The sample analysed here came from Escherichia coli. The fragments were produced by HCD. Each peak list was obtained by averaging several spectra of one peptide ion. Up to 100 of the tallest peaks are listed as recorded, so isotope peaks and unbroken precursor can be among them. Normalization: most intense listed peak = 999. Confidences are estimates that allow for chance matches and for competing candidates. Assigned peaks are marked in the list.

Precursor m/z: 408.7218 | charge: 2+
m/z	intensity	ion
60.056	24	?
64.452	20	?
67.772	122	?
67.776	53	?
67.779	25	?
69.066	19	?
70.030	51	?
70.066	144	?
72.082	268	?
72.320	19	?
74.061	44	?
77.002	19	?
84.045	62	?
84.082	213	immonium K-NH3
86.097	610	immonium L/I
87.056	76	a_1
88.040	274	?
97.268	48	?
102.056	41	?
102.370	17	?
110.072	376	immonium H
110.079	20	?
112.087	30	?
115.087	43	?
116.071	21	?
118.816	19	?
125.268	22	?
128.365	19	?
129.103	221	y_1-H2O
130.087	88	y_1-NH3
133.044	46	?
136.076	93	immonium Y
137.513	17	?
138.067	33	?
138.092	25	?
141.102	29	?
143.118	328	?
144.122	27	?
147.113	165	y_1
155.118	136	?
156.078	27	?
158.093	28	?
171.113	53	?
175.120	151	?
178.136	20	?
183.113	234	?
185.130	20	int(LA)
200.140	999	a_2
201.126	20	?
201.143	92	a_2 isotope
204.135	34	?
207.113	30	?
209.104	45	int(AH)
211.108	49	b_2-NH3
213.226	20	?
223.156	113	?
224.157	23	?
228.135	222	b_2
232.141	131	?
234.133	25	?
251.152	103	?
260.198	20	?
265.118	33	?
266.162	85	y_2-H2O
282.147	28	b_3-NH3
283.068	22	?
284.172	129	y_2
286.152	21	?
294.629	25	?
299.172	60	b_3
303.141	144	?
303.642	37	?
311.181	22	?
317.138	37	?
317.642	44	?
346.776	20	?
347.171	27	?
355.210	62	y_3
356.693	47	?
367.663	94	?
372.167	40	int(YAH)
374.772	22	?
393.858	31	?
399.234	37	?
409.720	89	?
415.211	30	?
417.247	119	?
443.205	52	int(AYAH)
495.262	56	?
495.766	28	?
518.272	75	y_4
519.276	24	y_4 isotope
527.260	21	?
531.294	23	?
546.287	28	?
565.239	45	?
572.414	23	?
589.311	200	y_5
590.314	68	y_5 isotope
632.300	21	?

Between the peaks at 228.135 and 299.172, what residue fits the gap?
Between the peaks lies a gap of 71.037, matching alanine (A), for which the residue mass is 71.037.

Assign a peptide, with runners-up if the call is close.
NLAYAHK, 0.99

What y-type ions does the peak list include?
y1, y2, y3, y4 and y5.

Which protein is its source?
Uncharacterized protein YbiU (ybiU, P75791), residues 371 to 377.

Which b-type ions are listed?
b2 and b3.